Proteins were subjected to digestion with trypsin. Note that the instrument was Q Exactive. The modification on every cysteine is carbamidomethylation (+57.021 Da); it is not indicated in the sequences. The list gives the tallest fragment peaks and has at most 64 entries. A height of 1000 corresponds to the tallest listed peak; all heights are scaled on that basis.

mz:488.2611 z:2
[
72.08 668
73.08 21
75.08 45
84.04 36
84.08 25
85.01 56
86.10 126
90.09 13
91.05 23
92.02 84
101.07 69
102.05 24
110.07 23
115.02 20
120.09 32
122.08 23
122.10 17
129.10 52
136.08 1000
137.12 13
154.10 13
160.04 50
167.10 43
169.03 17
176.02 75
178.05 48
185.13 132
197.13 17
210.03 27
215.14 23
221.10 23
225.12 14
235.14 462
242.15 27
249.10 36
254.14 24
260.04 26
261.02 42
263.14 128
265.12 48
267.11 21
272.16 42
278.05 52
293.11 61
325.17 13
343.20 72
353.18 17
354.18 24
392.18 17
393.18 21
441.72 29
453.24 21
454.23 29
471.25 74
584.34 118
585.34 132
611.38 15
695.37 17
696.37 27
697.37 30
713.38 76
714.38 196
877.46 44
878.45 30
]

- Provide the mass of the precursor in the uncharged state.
  974.508 Da; that is (m/z − 1.00728) times 2.

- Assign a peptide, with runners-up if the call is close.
  VYELQASR(+10)
Reliability: very strong, 99%

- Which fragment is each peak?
  imm. Y 136.08; imm. V 72.08; a2 235.14; y1 185.13; b2 263.14; imm. L/I 86.10; y5 584.34; y6 713.38; y4 471.25; y3 343.20; imm. Q 101.07; int(YE) 293.11; int(YE-28) 265.12; y2 272.16; imm. E-18 84.04; y4-17 454.23; int(LQ) 242.15; imm. E 102.05; y4-18 453.24; b3 392.18; y6-18 695.37

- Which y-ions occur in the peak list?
  y1, y2, y3, y4, y5 and y6.